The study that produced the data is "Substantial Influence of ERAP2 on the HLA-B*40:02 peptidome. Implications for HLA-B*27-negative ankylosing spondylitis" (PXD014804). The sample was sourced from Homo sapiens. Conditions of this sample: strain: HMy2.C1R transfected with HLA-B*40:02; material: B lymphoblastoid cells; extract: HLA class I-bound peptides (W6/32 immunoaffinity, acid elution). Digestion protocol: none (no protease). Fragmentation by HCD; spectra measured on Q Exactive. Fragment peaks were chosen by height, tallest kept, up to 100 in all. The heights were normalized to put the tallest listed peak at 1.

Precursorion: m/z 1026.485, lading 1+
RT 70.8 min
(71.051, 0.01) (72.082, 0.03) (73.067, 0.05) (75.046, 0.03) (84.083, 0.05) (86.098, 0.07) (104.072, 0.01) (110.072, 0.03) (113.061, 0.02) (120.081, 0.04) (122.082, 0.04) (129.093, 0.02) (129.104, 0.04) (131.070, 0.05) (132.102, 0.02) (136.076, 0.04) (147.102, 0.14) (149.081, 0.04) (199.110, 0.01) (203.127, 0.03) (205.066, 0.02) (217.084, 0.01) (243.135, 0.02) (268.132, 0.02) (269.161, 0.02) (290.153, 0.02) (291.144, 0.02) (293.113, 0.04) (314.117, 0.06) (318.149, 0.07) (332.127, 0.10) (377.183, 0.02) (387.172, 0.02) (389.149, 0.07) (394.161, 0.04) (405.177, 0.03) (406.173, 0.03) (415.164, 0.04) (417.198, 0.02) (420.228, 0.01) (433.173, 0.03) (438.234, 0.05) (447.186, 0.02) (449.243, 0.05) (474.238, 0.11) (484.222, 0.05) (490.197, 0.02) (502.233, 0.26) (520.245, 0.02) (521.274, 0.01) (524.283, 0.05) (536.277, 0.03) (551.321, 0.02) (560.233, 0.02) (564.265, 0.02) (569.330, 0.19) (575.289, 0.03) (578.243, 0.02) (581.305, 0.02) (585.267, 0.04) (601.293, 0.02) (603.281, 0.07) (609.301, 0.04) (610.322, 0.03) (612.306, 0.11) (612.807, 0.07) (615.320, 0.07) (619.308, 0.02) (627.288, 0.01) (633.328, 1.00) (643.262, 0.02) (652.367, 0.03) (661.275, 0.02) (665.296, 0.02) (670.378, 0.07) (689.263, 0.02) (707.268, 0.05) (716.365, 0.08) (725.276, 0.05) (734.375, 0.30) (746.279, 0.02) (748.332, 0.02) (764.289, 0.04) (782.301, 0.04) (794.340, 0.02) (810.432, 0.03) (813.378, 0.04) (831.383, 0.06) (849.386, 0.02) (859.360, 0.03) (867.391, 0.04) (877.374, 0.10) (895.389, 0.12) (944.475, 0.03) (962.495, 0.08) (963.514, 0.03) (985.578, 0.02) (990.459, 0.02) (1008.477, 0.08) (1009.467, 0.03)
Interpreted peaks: Imm-L/I = 86.098 | y1 = 132.102 | Imm-Y = 136.076 | int TP = 199.110 | int M[Oxidation]G = 205.066 | b2 = 293.113 | int PSM[Oxidation]-18 = 314.117 | int M[Oxidation]GL = 318.149 | int PSM[Oxidation] = 332.127 | int PSM[Oxidation]G = 389.149 | b3 = 394.161 | int SM[Oxidation]GL = 405.177 | int TPSM[Oxidation] = 433.173 | y4 = 449.243 | int PSM[Oxidation]GL = 502.233 | y5 = 536.277 | b5-18 = 560.233 | y6-64 = 569.330 | b5 = 578.243 | y6-18 = 615.320 | y6 = 633.328 | y7-64 = 670.378 | b6-18 = 707.268 | y7-18 = 716.365 | b6 = 725.276 | y7 = 734.375 | b7-18 = 764.289 | b7 = 782.301 | b8-64 = 831.383 | a8 = 867.391 | b8-18 = 877.374 | b8 = 895.389 | p-18 = 1008.477
Candidate: YETPSM[Oxidation]GLL
Chance of being right: 99%
Explained intensity: 60% | Backbone bonds with an ion: 7 of 8 | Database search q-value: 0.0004 | Measured neutral mass: 1025.478 Da